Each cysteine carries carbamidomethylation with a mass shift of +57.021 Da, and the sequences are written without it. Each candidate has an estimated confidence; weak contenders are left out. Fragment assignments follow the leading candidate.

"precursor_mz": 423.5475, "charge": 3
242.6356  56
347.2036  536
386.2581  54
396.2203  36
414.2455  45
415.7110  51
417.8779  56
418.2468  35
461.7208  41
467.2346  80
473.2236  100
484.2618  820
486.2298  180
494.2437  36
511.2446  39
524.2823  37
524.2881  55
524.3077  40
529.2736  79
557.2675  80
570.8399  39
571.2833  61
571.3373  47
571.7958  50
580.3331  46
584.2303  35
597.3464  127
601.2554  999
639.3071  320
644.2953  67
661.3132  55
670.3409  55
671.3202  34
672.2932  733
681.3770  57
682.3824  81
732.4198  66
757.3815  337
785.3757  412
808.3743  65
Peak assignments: 347.2036 -> y3 +ATR | 484.2618 -> y4 +H | 242.6356 -> y4^2 | 597.3464 -> y5 +L | 486.2298 -> b4 | 601.2554 -> b5 +D | 672.2932 -> b6 +A | 785.3757 -> b7 +L | 461.7208 -> b8^2 +H | 467.2346 -> y4-NH3 | 584.2303 -> b5-NH3 | 644.2953 -> a6 | 757.3815 -> a7 | 417.8779 -> parent-NH3^3
Possible peptides:
* DRVDDALHATR 99%
Modified residues: none | Chemical formula: C51H85N19O19 | Calculated monoisotopic mass: 1267.6269 Da | Mass error: -4.9 ppm | Bonds covered: 5 of 10

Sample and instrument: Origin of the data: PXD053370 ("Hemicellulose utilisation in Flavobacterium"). Organism of origin: Flavobacterium sp. F52. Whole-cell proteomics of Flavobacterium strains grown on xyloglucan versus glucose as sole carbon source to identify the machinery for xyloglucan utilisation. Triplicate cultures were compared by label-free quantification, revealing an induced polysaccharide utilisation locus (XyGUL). Sample conditions: strain: DSM2064 (UW101); material: whole cells; medium: minimal A medium with xyloglucan. Peptides were produced with trypsin as the protease. Instrument of acquisition: Orbitrap Fusion.